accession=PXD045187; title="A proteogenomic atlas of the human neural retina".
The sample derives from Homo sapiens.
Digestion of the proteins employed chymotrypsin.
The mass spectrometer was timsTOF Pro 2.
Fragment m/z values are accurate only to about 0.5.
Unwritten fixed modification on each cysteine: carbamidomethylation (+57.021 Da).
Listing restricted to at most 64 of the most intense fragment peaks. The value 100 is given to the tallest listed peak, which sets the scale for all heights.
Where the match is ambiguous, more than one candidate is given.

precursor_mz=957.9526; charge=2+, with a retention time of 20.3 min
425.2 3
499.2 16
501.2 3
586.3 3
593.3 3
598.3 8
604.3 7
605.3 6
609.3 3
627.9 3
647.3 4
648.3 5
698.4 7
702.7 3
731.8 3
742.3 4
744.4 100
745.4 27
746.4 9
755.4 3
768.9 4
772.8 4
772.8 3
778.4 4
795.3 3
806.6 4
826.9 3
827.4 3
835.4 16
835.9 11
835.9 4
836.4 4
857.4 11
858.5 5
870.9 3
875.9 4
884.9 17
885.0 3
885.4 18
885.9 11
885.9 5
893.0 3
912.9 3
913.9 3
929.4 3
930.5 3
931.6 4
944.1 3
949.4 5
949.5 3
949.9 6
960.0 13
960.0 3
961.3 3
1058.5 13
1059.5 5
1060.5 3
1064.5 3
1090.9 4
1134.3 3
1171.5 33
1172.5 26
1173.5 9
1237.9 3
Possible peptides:
  RSLEEEGQELPQSADVQ | 0.99
Modified residues: none | Elemental formula: C78H127N23O33 | Monoisotopic mass: 1913.8967 Da | Share of listed intensity explained: 47% | Source protein: Nestin (NES, P48681) | Residues: 933-949 | Species: Homo sapiens | Termini: one end was not made by the enzyme | Residues whose order the peaks leave open: R1-E6, G7-Q8, L10-P11, Q12-D15
Fragment annotation: 501.2 [y5-H2O], 598.3 [b5-NH3], 647.3 [y6], 744.4 [y7 or b6], 835.4 [b15++], 857.4 [y8], 858.5 [y8 isotope], 884.9 [b16++], 929.4 [b8], 1058.5 [b9], 1059.5 [b9 isotope], 1171.5 [y11], 1172.5 [y11 isotope]